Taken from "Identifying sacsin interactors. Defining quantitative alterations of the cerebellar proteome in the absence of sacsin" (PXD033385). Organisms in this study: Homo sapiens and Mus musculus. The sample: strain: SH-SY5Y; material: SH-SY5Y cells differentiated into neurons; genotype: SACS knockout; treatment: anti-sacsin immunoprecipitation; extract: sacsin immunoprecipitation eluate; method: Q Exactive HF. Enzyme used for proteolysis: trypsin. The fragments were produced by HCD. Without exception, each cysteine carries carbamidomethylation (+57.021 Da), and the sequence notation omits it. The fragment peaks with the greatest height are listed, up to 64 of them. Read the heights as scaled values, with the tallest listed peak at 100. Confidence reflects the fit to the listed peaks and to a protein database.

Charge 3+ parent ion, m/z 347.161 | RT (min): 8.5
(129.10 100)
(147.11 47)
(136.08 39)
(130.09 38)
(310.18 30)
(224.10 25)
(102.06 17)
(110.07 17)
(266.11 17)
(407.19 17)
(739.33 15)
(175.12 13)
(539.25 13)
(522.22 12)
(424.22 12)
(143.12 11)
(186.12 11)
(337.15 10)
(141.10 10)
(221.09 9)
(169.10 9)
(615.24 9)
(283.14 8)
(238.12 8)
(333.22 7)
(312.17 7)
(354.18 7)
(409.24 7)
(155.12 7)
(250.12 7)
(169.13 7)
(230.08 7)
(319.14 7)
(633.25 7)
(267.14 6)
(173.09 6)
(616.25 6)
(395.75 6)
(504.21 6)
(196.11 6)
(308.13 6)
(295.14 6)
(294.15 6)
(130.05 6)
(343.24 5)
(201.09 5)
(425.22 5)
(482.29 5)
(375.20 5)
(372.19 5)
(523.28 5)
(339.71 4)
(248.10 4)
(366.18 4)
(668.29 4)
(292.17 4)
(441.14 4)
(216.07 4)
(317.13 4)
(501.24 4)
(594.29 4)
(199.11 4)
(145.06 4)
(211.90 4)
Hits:
1. N(deam)GKAEDNYK (98%)
Molecular formula: C43H66N12O18
Calculated monoisotopic mass: 1038.4618 Da
Matched intensity: 54%
Bond coverage: 6 of 8
Observed mass: 1038.461 Da
Residues whose order the peaks leave open: N1-K3
Ion assignments: 129.10 is y1-H2O | 147.11 is y1 | 136.08 is immonium Y | 130.09 is y1-NH3 | 310.18 is y2 | 102.06 is immonium E | 407.19 is y3-NH3 | 739.33 is y6 | 539.25 is y4 | 522.22 is y4-NH3 | 424.22 is y3 | 283.14 is b3-H2O | 354.18 is b4-H2O | 616.25 is b6 | 372.19 is b4 | 668.29 is y5 | 292.17 is y2-H2O | 501.24 is b5 | 145.06 is a2